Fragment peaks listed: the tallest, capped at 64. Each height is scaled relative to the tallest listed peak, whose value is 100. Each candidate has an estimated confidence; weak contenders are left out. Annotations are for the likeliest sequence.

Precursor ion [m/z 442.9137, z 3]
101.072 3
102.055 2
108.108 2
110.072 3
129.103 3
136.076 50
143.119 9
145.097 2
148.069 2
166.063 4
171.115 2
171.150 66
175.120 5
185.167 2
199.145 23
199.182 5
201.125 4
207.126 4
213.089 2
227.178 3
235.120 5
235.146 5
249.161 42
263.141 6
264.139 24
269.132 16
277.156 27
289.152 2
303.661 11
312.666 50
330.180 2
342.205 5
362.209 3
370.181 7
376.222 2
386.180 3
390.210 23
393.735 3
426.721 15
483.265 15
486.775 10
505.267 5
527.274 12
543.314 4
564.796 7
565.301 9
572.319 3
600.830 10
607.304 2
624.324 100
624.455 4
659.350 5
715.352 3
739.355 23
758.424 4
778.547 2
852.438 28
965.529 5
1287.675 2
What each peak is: 175.120 [y1 +R], 390.210 [y4 +GAS], 527.274 [y5 +H], 264.139 [y5^2+], 624.324 [y6 +P], 312.666 [y6^2+], 739.355 [y7 +D], 370.181 [y7^2+], 852.438 [y8 +L], 426.721 [y8^2+], 965.529 [y9 +L], 483.265 [y9^2+], 564.796 [y10^2+ +Y], 199.145 [b2 +VV], 362.209 [b3 +Y], 607.304 [y6-NH3], 303.661 [y6-H2O^2+], 171.150 [a2], 199.182 [int LL-CO], 207.126 [int PH-CO], 213.089 [int DP], 227.178 [int LL], 235.120 [int PH], 235.146 [int VY-CO], 249.161 [int YL-CO], 263.141 [int VY], 277.156 [int YL], 342.205 [int LLD], 376.222 [int VYL], 505.267 [int YLLD], 110.072 [immonium H], 136.076 [immonium Y], 565.301 [y10^2+ M+1]
First choice: VVYLLDPHGASR [near certain]
PTMs: none | Calculated monoisotopic mass: 1325.7092 Da | Error: +7.6 ppm | Backbone bonds with an ion: 8 of 11 | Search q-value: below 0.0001 | From protein: Electron transfer flavoprotein-ubiquinone oxidoreductase (C3Y92_01770, A0A4P6HHS5) | Residues: 98-109

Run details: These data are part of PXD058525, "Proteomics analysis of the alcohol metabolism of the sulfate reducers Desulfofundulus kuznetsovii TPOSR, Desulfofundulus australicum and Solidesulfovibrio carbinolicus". The sample: material: cells; genotype: wild type; treatment: electron donor: ethanol; dose: 20 mM; medium: sulfate basal medium with cobalt and vitamin B12; time: mid-exponential phase. Enzymatic digestion was performed using trypsin. The spectra come from Orbitrap Exploris 480, and fragmentation was by HCD.